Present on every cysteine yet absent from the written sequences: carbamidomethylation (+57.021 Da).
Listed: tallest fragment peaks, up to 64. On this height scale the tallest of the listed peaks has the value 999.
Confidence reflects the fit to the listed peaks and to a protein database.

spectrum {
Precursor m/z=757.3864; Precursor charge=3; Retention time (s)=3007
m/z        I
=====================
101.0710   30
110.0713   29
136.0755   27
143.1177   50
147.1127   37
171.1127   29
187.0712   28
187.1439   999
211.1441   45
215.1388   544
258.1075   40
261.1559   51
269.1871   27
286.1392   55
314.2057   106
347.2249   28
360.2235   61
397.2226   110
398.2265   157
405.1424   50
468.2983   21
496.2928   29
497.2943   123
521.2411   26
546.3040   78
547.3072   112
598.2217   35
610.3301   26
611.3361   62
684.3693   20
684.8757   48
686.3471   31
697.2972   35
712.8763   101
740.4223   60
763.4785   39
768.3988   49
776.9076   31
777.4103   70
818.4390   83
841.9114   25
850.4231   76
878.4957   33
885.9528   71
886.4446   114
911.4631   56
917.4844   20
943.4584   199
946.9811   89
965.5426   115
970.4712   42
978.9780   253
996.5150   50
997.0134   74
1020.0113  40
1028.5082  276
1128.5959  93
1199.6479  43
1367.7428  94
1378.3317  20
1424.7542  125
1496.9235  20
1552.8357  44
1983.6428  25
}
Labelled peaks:
immonium Q: 101.0710
immonium Y: 136.0755
internal-VA-CO: 143.1177
y1: 147.1127
internal-VA: 171.1127
internal-AD: 187.0712
a2: 187.1439
b2: 215.1388
internal-ADA: 258.1075
internal-VAD: 286.1392
b3: 314.2057
y3: 347.2249
internal-ADAM[Oxidation]: 405.1424
y12^2: 684.3693
y13^2: 712.8763
y6: 763.4785
y14-NH3^2: 768.3988
y14^2: 776.9076
y15-NH3^2: 841.9114
y15^2: 850.4231
y7: 878.4957
y16^2: 885.9528
y17-CH4SO^2: 911.4631
y17^2: 943.4584
y18-CH4SO^2: 946.9811
y8: 965.5426
y18-NH3^2: 970.4712
y18^2: 978.9780
y19-CH4SO^2: 996.5150
y19-CH4SO^2+i: 997.0134
y19-NH3^2: 1020.0113
y19^2: 1028.5082
y9: 1128.5959
y10: 1199.6479
y12: 1367.7428
y13: 1424.7542
y14: 1552.8357
Putative IDs:
1. TIVADAM[Oxidation]QGPAAYSDLFRSLK, 99%
Modifications: oxidation on M7
Error: -1.7 ppm
Share of listed intensity explained: 73%
Backbone bonds with an ion: 15 of 20
Protein match: E3 ubiquitin-protein ligase RNF213 (RNF213, Q63HN8)
Location: 2780-2800
Taxon: Homo sapiens

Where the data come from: Species: Homo sapiens. The proteins had been digested by trypsin. Ion dissociation was performed by HCD.